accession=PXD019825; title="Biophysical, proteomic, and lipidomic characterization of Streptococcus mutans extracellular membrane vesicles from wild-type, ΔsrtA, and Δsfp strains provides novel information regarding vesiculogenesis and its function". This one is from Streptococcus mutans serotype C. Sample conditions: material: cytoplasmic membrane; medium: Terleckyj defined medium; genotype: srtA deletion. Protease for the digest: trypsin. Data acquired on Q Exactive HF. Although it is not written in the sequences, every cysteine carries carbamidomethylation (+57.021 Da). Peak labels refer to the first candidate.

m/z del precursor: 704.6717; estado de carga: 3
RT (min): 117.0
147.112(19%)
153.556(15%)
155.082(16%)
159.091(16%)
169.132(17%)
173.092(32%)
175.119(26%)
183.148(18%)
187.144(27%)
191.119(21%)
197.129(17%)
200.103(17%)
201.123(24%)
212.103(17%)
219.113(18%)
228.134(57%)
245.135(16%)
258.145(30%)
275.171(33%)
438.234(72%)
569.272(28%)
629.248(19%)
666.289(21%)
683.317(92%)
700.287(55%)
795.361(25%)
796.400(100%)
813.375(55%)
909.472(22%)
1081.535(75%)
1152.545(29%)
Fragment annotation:
  147.11 y1
  191.12 int(FA-CO)
  200.10 b3
  219.11 int(FA)
  228.13 int(LN)
  258.15 y2-NH3
  275.17 y2
  438.23 y3
  569.27 y4
  629.25 b8
  666.29 y5-NH3
  683.32 y5
  700.29 b9
  795.36 b10-H2O
  796.40 y6
  813.38 b10
  909.47 y7
  1081.54 y9
Likeliest peptide: GAAGGDEAALFAGDLLNMYQK, probability 0.99
Chemical formula: C92H142N24O31S
Intensity explained: 74%
Cleavages seen: 12 of 20
Protein match: Peptide chain release factor 1 (prfA, Q8DU64)
Location: 119-139
Precursor neutral mass: 2110.993 Da